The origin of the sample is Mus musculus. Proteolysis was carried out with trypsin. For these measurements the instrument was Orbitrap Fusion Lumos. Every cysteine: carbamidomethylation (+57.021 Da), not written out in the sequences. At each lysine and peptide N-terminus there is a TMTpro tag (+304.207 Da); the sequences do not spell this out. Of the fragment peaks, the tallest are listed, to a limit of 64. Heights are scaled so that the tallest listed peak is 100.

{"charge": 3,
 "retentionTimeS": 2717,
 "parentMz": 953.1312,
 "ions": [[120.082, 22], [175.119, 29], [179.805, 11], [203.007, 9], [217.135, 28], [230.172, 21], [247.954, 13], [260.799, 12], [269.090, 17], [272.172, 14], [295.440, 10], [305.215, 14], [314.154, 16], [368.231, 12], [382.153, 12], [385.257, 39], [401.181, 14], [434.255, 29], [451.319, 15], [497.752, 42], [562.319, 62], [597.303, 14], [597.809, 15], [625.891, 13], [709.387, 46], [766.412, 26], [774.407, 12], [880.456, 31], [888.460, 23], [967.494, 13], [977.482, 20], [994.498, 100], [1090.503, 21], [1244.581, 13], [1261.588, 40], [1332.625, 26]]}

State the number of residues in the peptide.
The peptide has 24 residues.

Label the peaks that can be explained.
175.12 → y1+ +R
385.26 → y3+ +PL
774.41 → y7+
888.46 → y8+ +N
1090.50 → y10+ +SD
1261.59 → y12+ +GN
1332.63 → y13+ +A
434.26 → b1+ +E
562.32 → b2+ +Q
709.39 → b3+ +F
766.41 → b4+ +G
880.46 → b5+ +N
994.50 → b6+ +N
368.23 → y3-NH3+
977.48 → b6-NH3+
120.08 → imm. F
305.22 → cleaved tag

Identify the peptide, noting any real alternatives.
EQFGNNPFSSLAGNSDNSSSQPLR
Match confidence: 0.99